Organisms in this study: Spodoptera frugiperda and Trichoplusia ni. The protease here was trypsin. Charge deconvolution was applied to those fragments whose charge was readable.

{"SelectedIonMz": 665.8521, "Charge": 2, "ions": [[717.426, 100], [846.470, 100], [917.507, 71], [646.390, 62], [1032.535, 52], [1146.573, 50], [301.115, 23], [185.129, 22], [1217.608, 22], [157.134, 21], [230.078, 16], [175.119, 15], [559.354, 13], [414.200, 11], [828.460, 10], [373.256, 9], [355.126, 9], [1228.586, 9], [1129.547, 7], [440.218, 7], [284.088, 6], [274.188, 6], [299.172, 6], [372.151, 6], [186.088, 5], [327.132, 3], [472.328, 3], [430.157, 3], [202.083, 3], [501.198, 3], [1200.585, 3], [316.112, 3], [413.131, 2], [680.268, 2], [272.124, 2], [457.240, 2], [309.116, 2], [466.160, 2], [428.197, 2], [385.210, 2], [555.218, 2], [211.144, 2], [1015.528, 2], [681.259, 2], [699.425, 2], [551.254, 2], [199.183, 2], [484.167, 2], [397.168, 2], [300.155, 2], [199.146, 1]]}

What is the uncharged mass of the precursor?
First m/z − 1.00728, then × 2: 1329.690 Da.

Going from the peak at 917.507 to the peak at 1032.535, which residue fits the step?
The observed gap, 115.028, agrees with the residue mass of aspartate (D), 115.027.

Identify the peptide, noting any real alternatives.
LANDAEASSVVVR - 0.99

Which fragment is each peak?
717.426 -> y7+; 846.470 -> y8+; 917.507 -> y9+; 646.390 -> y6+; 1032.535 -> y10+; 1146.573 -> y11+; 301.115 -> int(AND); 185.129 -> b2+; 1217.608 -> y12+; 157.134 -> a2+; 230.078 -> int(ND); 175.119 -> y1+; 559.354 -> y5+; 414.200 -> b4+; 828.460 -> y8-H2O+; 373.256 -> y3+; 1129.547 -> y11-NH3+; 274.188 -> y2+; 299.172 -> b3+; 372.151 -> int(ANDA); 186.088 -> int(AN); 472.328 -> y4+; 430.157 -> int(NDAE); 202.083 -> int(ND-CO); 1200.585 -> y12-NH3+; 316.112 -> int(DAE); 272.124 -> int(AEA); 397.168 -> b4-NH3+; 199.146 -> int(VV)

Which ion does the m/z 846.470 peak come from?
That's y8+ at m/z 846.470, in other words the last 8 residues (EASSVVVR), charge 1+.